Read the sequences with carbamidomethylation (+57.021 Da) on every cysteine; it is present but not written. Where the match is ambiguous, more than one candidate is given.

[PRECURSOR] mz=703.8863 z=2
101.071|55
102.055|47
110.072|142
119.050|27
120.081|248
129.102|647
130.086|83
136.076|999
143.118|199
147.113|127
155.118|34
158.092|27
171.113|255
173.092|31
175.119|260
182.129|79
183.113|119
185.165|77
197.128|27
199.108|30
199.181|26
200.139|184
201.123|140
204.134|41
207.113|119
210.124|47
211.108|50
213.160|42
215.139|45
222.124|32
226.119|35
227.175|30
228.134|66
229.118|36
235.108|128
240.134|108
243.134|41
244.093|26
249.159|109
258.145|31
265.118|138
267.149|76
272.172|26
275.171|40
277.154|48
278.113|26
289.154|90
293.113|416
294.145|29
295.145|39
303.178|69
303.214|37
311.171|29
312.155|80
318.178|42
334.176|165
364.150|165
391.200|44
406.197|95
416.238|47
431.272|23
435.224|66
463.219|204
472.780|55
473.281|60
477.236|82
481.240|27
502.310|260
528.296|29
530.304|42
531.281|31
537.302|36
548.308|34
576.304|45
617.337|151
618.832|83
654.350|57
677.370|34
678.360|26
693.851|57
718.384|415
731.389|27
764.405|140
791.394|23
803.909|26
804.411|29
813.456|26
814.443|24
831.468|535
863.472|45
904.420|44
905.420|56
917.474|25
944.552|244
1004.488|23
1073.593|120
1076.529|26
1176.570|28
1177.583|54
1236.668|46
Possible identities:
* VAYEILTDAQKR, probability 0.99
Chemical formula: C62H103N17O20
Calculated mass: 1405.7565 Da
Mass error: +1.1 ppm
Backbone bonds with an ion: 11 of 11
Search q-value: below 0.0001
Taxon: Aliivibrio salmonicida
Residues whose order the peaks leave open: none
Peak labels: 175.119 y1, 303.214 y2, 431.272 y3, 502.310 y4, 617.337 y5, 718.384 y6, 831.468 y7, 416.238 y7 2+, 944.552 y8, 472.780 y8 2+, 1073.593 y9, 537.302 y9 2+, 1236.668 y10, 618.832 y10 2+, 654.350 y11 2+, 171.113 b2, 334.176 b3, 463.219 b4, 576.304 b5, 158.092 y1-NH3, 813.456 y7-H2O, 814.443 y7-NH3, 528.296 y9-H2O 2+, 143.118 a2, 435.224 a4, 548.308 a5, 197.128 LT-H2O internal, 199.181 IL-CO internal, 207.113 AY-CO internal, 215.139 LT internal, 227.175 IL internal, 235.108 AY internal, 243.134 EI internal, 265.118 YE-CO internal, 293.113 YE internal, 364.150 AYE internal, 406.197 YEI internal, 477.236 AYEI internal, 101.071 imm. Q, 102.055 imm. E, 136.076 imm. Y, 473.281 y8 2+ M+1

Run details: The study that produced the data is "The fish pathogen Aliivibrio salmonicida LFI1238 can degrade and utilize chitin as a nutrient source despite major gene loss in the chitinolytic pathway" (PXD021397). The sample originates from Aliivibrio salmonicida LFI1238. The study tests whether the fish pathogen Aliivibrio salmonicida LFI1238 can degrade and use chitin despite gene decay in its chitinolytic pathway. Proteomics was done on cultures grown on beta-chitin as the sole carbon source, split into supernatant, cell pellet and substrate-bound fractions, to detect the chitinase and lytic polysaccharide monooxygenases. Recorded for this sample: strain: LFI1238; medium: minimal medium with 1% beta-chitin as sole carbon source; time: mid-exponential phase. Proteolytic enzyme: trypsin. Spectra were acquired by HCD fragmentation; the instrument was Q Exactive.